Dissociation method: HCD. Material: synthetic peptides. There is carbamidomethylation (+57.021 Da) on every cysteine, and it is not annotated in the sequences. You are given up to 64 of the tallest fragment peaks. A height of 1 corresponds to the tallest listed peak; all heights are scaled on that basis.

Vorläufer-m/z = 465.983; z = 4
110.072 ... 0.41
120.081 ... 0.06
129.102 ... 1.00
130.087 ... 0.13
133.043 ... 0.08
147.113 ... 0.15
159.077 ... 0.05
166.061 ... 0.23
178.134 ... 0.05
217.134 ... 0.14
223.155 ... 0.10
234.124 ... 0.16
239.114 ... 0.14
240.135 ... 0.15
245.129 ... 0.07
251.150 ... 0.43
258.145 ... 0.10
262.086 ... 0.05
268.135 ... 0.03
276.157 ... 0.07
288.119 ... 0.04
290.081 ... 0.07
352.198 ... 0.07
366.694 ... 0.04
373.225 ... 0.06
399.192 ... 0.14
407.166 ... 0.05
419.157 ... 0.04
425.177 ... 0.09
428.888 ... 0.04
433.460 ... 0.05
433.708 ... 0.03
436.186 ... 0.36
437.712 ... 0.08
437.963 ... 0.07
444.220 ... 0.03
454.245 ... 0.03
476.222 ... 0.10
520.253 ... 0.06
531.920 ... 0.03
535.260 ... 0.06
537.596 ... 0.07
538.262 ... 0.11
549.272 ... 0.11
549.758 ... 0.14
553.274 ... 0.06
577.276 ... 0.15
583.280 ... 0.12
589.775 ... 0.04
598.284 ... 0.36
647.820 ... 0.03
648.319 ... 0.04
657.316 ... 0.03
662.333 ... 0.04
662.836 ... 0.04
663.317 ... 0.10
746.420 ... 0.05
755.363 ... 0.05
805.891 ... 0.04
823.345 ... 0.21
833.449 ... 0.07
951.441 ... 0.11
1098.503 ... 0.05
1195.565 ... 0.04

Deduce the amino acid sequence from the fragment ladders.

The precursor's neutral mass is 1859.903 Da, given m/z 465.983 and charge 4+.

y ladder (C-terminus first), start = water + proton (19.018):
y1 147.113: +128.095 = K
y2 276.157: +129.044 = E
y3 436.186: +160.029 = C(+57.02)
y4 549.272: +113.086 = L/I
y5 663.317: +114.045 = N
y6 823.345: +160.028 = C(+57.02)
y7 951.441: +128.096 = K
y8 1098.503: +147.062 = F
y9 1195.565: +97.062 = P
The whole peptide (MH+) lies 665.35 above the last y ion, matching a gap of unknown composition

In the b series, reading runs from the N-terminus and begins at a proton (1.007):
b2 251.150: +250.143 = a gap (could be H + L/I, in either order)
b3 352.198: +101.048 = T
b(n) 538.262: +186.064 = a gap (could be W, or A + D, or E + G, in either order)

Across the two ladders, b 538.262 to the complement of y 1195.565: 128.09 = K

So far the sequence reads <gap 250.143>T<gap 186.064>KPFKCNLCEK, with masses in place of the unread parts. Each L may be isoleucine.

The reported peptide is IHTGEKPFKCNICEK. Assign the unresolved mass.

IH weighs 250.143, for the gap of 250.143.
GE weighs 186.064, for the gap of 186.064.
Peptide mass: 1859.902 Da (calculated).

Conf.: 99%
Peak annotations:
mz,ion
110.07,imm. H
120.08,imm. F
129.10,y1-H2O
130.09,y1-NH3
133.04,imm. C(cam)
147.11,y1
159.08,int. TG
217.13,int. PF-CO
223.16,a2
239.11,int. HT
245.13,int. PF
251.15,b2
258.15,y2-H2O
262.09,int. CE-CO
276.16,y2
288.12,int. TGE
290.08,int. CE
352.20,b3
373.23,int. KPF
399.19,y9+++
419.16,y3-NH3
425.18,int. HTGE
436.19,y3
437.71,y14++++
437.96,y14++++ isotope
476.22,y7++
520.25,b5-H2O
537.60,y13+++
538.26,b5
549.27,y4
549.76,y8++
583.28,y14+++
589.78,y9-NH3++
598.28,y9++
647.82,b11-H2O++
648.32,b11-NH3++
662.33,y10++
662.84,y10++ isotope
663.32,y5
755.36,y12++
805.89,y13++
823.35,y6
951.44,y7
1098.50,y8
1195.57,y9